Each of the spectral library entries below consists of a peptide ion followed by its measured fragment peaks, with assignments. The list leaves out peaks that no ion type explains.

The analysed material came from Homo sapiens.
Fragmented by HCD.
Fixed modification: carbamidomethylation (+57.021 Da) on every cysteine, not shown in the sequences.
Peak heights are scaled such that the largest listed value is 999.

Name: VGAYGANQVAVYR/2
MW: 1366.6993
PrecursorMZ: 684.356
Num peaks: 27
129.1020 341 a2
136.0755 457 Y immonium
157.0969 329 b2
175.1186 187 y1
221.0916 82 int. YG
228.1338 268 b3
243.1080 66 int. NQ
292.1282 122 int. GAY
321.1546 91 y2-NH3
338.1815 169 y2
349.1503 58 int. GAYG
406.1732 45 int. YGAN
413.2149 33 int. ANQV
437.2499 62 y3
508.2868 312 y4
607.3548 246 y5
616.2757 28 b7-NH3
718.3920 40 y6-NH3
735.4148 158 y6
832.4361 54 y7-NH3
843.3926 46 b9-NH3
849.4557 420 y7
920.4935 243 y8
960.4912 110 y9-NH3
977.5143 999 y9
1140.5771 265 y10
1268.6355 176 y12
How sure: high